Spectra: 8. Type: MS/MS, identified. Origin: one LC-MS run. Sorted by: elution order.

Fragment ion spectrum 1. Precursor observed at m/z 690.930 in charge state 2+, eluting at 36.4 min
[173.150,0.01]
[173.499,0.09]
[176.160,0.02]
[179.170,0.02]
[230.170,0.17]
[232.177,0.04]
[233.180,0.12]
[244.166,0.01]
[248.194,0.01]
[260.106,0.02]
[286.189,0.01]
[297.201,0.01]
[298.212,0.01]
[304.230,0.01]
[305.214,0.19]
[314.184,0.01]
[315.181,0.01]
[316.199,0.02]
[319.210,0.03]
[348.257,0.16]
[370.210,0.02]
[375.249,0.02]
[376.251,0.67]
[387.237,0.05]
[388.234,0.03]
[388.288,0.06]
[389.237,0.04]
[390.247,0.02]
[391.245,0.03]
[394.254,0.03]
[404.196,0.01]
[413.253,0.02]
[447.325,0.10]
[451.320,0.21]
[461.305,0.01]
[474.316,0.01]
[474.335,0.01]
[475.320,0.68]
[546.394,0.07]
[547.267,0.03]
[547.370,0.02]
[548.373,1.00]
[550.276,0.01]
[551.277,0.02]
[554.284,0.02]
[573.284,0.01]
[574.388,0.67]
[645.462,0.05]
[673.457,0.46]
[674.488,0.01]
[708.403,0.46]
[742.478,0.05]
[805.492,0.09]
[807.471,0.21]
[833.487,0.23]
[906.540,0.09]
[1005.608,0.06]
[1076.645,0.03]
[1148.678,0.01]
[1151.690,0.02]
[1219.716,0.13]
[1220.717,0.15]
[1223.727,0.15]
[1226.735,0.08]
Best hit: (tmtpro)-AVVVC(cam)PK(tmtpro)
Match confidence: firm, 99%
Theoretical neutral mass: 1379.8456 Da
Matched intensity: 76%
From protein: Heterogeneous nuclear ribonucleoprotein U (Hnrnpu, Q6IMY8)
Protein positions: 577-583
Protein's organism: Rattus norvegicus
Peak annotations: 451.320 y1 +K(tmtpro), 548.373 y2 +P, 708.403 y3 +C(cam), 807.471 y4 +V, 906.540 y5 +V, 1005.608 y6 +V, 376.251 b1 +(tmtpro)-A, 475.320 b2 +V, 574.388 b3 +V, 673.457 b4 +V, 833.487 b5 +C(cam), 348.257 a1, 447.325 a2, 546.394 a3, 645.462 a4, 805.492 a5, 260.106 VC(cam) internal, 298.212 VVV internal, 305.214 whole tag

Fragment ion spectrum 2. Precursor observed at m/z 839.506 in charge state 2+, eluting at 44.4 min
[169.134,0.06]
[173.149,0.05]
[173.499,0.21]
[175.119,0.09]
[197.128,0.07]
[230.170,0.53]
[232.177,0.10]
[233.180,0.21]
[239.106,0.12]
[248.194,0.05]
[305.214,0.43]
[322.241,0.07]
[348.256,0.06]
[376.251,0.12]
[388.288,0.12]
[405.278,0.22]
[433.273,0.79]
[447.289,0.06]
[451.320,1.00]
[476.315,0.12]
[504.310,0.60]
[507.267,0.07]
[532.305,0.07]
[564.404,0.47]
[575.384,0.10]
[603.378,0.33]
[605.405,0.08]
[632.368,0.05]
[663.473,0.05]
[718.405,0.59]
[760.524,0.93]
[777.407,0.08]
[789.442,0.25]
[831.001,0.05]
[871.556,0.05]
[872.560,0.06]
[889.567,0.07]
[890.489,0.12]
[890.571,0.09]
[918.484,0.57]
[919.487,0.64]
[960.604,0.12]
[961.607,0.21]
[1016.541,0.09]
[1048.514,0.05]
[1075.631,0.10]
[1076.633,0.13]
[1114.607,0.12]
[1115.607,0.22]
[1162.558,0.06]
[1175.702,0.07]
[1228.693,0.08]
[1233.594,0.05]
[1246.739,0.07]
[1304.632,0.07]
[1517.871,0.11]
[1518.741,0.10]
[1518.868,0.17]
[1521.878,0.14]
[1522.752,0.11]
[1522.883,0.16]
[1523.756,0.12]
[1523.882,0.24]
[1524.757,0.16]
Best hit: (tmtpro)-QAVDAEPVLK(tmtpro)
Match confidence: firm, 99%
Theoretical neutral mass: 1676.9958 Da
Matched intensity: 63%
Peak annotations: 451.320 y1 +K(tmtpro), 564.404 y2 +L, 663.473 y3 +V, 760.524 y4 +P, 889.567 y5 +E, 960.604 y6 +A, 1075.631 y7 +D, 433.273 b1 +(tmtpro)-Q, 504.310 b2 +A, 603.378 b3 +V, 718.405 b4 +D, 789.442 b5 +A, 918.484 b6 +E, 1114.607 b8 +PV, 871.556 y5-H2O, 405.278 a1, 476.315 a2, 575.384 a3, 890.489 a6, 169.134 PV-CO internal, 197.128 PV internal, 305.214 whole tag, 919.487 b6 13C, 1076.633 y7 13C

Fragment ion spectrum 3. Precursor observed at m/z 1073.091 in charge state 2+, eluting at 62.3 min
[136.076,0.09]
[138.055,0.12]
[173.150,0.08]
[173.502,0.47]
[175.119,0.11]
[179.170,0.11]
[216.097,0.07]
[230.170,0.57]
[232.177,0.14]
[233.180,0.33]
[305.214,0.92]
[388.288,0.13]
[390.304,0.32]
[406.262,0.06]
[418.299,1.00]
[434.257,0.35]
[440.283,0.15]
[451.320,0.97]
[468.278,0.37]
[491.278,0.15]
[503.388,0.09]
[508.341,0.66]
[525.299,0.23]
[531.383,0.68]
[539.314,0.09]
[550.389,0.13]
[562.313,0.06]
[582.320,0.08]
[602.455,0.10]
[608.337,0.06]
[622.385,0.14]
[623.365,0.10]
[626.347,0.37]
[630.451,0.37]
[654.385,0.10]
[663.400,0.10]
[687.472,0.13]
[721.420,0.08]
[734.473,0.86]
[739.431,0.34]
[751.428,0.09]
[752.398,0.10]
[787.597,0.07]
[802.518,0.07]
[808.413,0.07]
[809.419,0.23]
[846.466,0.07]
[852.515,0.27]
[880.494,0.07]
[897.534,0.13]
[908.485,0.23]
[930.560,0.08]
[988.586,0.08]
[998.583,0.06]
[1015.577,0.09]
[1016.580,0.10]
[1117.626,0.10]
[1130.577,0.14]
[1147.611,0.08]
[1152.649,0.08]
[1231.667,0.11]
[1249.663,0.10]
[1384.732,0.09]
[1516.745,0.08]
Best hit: (tmtpro)-ILVGNEGC(cam)TYPSVK(tmtpro)
Match confidence: firm, 99%
Theoretical neutral mass: 2144.1797 Da
Matched intensity: 44%
From protein: von Willebrand factor (Vwf, F1M957)
Protein positions: 907-920
Protein's organism: Rattus norvegicus
Peak annotations: 451.320 y1 +K(tmtpro), 550.389 y2 +V, 734.473 y4 +PS, 897.534 y5 +Y, 998.583 y6 +T, 418.299 b1 +(tmtpro)-I, 531.383 b2 +L, 630.451 b3 +V, 687.472 b4 +G, 930.560 b6 +NE, 1147.611 b8 +GC(cam), 1130.577 b8-NH3, 390.304 a1, 503.388 a2, 602.455 a3, 136.076 imm Y, 305.214 whole tag
Probable co-eluting peptide: (tmtpro)-YGTLIYTNYENGK(tmtpro), 2+, precursor 1072.58. Ions: 508.341 y2, 525.299 b2, 622.385 y3, 626.347 b3, 739.431 b4, 751.428 y4, 852.515 b5, 1015.577 b6

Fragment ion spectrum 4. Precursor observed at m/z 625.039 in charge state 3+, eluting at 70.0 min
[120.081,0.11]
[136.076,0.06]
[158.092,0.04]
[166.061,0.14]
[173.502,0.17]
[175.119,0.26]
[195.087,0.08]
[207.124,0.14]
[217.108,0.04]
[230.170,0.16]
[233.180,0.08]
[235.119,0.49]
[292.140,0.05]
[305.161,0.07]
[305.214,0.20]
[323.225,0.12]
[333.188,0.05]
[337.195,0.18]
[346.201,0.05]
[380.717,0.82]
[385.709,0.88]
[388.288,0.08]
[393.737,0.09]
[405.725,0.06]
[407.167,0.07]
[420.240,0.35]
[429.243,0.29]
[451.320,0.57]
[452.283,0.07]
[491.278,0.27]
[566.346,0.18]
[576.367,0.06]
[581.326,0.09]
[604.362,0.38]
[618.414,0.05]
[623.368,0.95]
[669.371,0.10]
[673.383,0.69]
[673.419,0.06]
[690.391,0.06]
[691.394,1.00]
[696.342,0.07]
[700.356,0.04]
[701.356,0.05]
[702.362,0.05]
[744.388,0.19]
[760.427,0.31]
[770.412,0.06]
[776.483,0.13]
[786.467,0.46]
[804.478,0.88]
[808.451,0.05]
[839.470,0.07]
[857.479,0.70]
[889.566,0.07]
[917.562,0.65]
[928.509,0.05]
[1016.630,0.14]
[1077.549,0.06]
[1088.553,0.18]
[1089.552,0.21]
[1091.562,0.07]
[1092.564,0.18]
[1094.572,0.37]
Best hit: (tmtpro)-DALSILVPHGDK(tmtpro)
Match confidence: firm, 99%
Theoretical neutral mass: 1872.0966 Da
Matched intensity: 68%
Peak annotations: 451.320 y1 +K(tmtpro), 566.346 y2 +D, 623.368 y3 +G, 760.427 y4 +H, 380.717 y4++, 857.479 y5 +P, 429.243 y5++, 420.240 b1 +(tmtpro)-D, 491.278 b2 +A, 604.362 b3 +L, 691.394 b4 +S, 804.478 b5 +I, 917.562 b6 +L, 1016.630 b7 +V, 839.470 y5-H2O, 673.383 b4-H2O, 786.467 b5-H2O, 576.367 a3, 776.483 a5, 889.566 a6, 195.087 HG internal, 207.124 PH-CO internal, 235.119 PH internal, 292.140 PHG internal, 407.167 PHGD internal, 305.214 whole tag

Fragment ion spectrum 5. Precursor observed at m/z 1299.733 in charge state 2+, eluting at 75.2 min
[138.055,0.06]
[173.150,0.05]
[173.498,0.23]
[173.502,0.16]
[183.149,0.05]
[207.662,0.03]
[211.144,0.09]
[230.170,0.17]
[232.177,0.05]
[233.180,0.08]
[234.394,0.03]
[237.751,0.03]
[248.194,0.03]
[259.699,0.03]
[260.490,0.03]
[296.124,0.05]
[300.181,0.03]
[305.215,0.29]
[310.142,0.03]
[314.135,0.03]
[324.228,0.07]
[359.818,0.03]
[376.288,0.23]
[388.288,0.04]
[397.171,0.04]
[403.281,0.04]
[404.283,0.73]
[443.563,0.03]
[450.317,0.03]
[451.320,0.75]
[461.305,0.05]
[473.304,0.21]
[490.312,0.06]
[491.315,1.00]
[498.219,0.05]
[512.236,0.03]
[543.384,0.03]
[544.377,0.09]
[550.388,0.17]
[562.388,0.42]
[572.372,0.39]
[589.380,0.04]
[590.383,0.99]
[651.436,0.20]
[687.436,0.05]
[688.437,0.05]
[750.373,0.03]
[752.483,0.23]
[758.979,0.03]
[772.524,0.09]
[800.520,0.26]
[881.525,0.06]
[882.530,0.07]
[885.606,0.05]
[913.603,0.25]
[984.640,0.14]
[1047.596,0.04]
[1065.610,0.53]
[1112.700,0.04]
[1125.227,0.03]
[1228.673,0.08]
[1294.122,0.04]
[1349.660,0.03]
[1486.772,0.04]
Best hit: (tmtpro)-VSVPLIAQGNSYPSETTVK(tmtpro)
Match confidence: firm, 99%
Theoretical neutral mass: 2597.4562 Da
Matched intensity: 81%
From protein: Laminin subunit gamma-1 (Lamc1, F1MAA7)
Protein positions: 602-620
Protein's organism: Rattus norvegicus
Peak annotations: 451.320 y1 +K(tmtpro), 550.388 y2 +V, 651.436 y3 +T, 752.483 y4 +T, 881.525 y5 +E, 1065.610 y7 +PS, 1228.673 y8 +Y, 1486.772 y11 +GNS, 404.283 b1 +(tmtpro)-V, 491.315 b2 +S, 590.383 b3 +V, 687.436 b4 +P, 800.520 b5 +L, 913.603 b6 +I, 984.640 b7 +A, 1112.700 b8 +Q, 1047.596 y7-H2O, 473.304 b2-H2O, 572.372 b3-H2O, 376.288 a1, 562.388 a3, 772.524 a5, 885.606 a6, 183.149 PL-CO internal, 211.144 PL internal, 296.124 PSE-H2O internal, 314.135 PSE internal, 324.228 PLI internal, 305.215 whole tag, 882.530 y5 13C

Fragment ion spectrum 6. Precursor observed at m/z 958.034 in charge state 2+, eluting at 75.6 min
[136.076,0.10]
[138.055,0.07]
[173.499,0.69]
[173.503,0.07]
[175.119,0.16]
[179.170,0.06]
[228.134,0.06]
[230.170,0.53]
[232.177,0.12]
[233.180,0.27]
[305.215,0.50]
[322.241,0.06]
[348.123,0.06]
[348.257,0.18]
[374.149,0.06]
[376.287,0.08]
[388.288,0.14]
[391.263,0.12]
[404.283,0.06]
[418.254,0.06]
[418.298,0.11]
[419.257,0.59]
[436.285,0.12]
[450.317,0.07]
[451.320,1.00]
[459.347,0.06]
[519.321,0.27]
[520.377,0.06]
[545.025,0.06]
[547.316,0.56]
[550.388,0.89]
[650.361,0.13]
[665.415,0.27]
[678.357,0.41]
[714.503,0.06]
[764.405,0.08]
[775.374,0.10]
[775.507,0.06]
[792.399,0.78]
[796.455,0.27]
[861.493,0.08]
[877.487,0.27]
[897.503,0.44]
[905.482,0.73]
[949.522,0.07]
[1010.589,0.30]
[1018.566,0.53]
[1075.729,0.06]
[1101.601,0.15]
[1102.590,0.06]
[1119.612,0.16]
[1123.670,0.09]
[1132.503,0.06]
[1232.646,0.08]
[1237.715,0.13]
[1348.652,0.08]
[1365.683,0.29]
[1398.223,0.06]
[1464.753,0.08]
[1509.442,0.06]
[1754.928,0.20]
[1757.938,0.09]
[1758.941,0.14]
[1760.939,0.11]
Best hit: (tmtpro)-NQMNLLTMDVK(tmtpro)
Match confidence: firm, 99%
Theoretical neutral mass: 1914.0564 Da
Matched intensity: 70%
From protein: Mitofusin-1 (Mfn1, Q8R4Z9)
Protein positions: 385-395
Protein's organism: Rattus norvegicus
Peak annotations: 451.320 y1 +K(tmtpro), 550.388 y2 +V, 665.415 y3 +D, 796.455 y4 +M, 897.503 y5 +T, 1010.589 y6 +L, 1123.670 y7 +L, 1237.715 y8 +N, 419.257 b1 +(tmtpro)-N, 547.316 b2 +Q, 678.357 b3 +M, 792.399 b4 +N, 905.482 b5 +L, 1018.566 b6 +L, 1119.612 b7 +T, 1365.683 b9 +MD, 1464.753 b10 +V, 775.374 b4-NH3, 1101.601 b7-H2O, 1102.590 b7-NH3, 1232.646 b8-H2O, 1348.652 b9-NH3, 391.263 a1, 519.321 a2, 650.361 a3, 764.405 a4, 877.487 a5, 949.522 precursor-NH3++, 228.134 NL internal, 348.123 TMD internal, 374.149 QMN internal, 305.215 whole tag

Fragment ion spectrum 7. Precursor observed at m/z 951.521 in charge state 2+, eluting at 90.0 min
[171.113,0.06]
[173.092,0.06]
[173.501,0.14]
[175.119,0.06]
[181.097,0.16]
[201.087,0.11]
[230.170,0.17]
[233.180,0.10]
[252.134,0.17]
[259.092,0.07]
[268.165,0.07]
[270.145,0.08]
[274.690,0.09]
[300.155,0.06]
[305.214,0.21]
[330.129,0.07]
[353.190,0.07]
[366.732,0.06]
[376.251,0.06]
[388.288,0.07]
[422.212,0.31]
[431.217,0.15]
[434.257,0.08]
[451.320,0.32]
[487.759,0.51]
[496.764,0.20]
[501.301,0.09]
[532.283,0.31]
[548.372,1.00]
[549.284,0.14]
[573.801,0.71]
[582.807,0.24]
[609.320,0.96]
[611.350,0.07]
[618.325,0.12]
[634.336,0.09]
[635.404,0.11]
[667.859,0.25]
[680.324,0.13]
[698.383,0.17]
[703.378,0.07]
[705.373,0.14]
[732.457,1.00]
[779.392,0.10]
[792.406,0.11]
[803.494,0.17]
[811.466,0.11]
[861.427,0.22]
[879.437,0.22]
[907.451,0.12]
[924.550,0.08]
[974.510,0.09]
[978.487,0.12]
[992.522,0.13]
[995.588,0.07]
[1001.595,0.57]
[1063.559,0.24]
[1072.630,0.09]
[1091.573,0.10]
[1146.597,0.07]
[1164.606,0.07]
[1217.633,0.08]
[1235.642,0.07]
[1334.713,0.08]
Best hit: (tmtpro)-EDMVQALLSC(cam)K(tmtpro)
Match confidence: good, 90%
Theoretical neutral mass: 1901.0248 Da
Matched intensity: 15%
From protein: KN motif and ankyrin repeat domains 4 (Kank4, D4A6X3)
Protein positions: 928-938
Protein's organism: Rattus norvegicus
Peak annotations: 451.320 y1 +K(tmtpro), 611.350 y2 +C(cam), 698.383 y3 +S, 811.466 y4 +L, 924.550 y5 +L, 995.588 y6 +A, 434.257 b1 +(tmtpro)-E, 549.284 b2 +D, 680.324 b3 +M, 779.392 b4 +V, 907.451 b5 +Q, 978.487 b6 +A, 1091.573 b7 +L, 305.214 whole tag

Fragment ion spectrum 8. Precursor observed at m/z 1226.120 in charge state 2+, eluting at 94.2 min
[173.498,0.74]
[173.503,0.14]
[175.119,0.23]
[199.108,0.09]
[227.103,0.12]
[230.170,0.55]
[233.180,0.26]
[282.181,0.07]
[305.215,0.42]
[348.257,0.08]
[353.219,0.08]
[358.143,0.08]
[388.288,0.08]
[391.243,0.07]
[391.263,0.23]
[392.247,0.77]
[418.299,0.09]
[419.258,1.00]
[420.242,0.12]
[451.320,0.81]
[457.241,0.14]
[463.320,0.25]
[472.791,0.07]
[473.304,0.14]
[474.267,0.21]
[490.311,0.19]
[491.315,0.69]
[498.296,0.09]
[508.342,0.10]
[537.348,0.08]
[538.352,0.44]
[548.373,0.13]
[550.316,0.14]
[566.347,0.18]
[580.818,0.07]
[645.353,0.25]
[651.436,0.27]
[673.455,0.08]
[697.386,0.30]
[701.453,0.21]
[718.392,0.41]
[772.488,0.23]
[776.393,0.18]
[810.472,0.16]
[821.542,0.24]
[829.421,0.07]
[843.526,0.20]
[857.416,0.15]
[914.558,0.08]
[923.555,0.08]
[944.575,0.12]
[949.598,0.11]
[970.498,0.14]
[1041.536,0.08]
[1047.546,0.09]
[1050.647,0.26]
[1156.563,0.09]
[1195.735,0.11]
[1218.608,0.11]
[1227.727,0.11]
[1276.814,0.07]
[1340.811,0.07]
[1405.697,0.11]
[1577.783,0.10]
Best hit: (tmtpro)-NPEMVTAWQGLSDMLPTTR
Match confidence: good, 90%
Theoretical neutral mass: 2450.2259 Da
Matched intensity: 26%
From protein: Regulatory associated protein of MTOR, complex 1 (Rptor, D3ZDU2)
Protein positions: 1123-1141
Protein's organism: Rattus norvegicus
Peak annotations: 175.119 y1 +R, 474.267 y4 +PTT, 718.392 y6 +ML, 1218.608 y11, 419.258 b1 +(tmtpro)-N, 645.353 b3 +PE, 776.393 b4 +M, 1047.546 b7 +VTA, 457.241 y4-NH3, 829.421 y15-H2O++, 498.296 b2-H2O, 391.263 a1, 358.143 PEM internal, 305.215 whole tag

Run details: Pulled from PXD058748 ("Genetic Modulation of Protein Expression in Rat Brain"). Species: Rattus norvegicus. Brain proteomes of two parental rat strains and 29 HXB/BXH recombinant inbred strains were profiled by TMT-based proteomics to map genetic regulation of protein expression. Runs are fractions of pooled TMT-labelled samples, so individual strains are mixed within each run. Conditions of this sample: material: whole brain. The peptides come from proteins digested with trypsin. For these measurements the instrument was Orbitrap Fusion and fragmentation was done by HCD.